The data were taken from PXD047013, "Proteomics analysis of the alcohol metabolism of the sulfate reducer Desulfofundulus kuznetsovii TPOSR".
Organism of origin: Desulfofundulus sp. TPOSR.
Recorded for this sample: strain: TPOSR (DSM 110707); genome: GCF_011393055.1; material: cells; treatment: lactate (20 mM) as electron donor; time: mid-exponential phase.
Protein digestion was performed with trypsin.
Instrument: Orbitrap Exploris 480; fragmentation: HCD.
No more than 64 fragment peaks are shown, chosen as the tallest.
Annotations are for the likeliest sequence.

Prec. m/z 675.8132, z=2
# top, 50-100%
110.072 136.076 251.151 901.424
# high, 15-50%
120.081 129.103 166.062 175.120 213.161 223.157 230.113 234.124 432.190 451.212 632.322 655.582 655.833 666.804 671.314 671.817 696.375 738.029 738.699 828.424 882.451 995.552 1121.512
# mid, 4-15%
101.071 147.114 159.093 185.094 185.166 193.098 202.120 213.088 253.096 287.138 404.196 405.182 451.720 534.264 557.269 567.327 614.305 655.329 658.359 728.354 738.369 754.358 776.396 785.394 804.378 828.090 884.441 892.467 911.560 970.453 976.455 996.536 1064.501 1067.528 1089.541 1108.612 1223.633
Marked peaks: 175.120 [y1], 632.322 [y4], 804.378 [y6], 901.424 [y7], 451.212 [y7²⁺], 1064.501 [y8], 1121.512 [y9], 230.113 [b2], 287.138 [b3], 213.088 [b2-NH3], 432.190 [b4-H2O], 101.071 [a1], 202.120 [a2], 666.804 [parent-H2O²⁺], 120.081 [imm. F], 136.076 [imm. Y]
Best hit: QTGYPGDFFYR
Confidence in the match: 99%
Molecular formula: C64H83N15O18 | Monoisotopic mass: 1349.6041 Da | Error: +5.8 ppm | Share of listed intensity explained: 32% | Backbone bonds with an ion: 6 of 10 | Protein: 1,4-alpha-glucan branching enzyme (SAMN02745219_00624, A0A1M6CBA7) | Protein positions: 253-263 | Precursor neutral mass: 1349.612 Da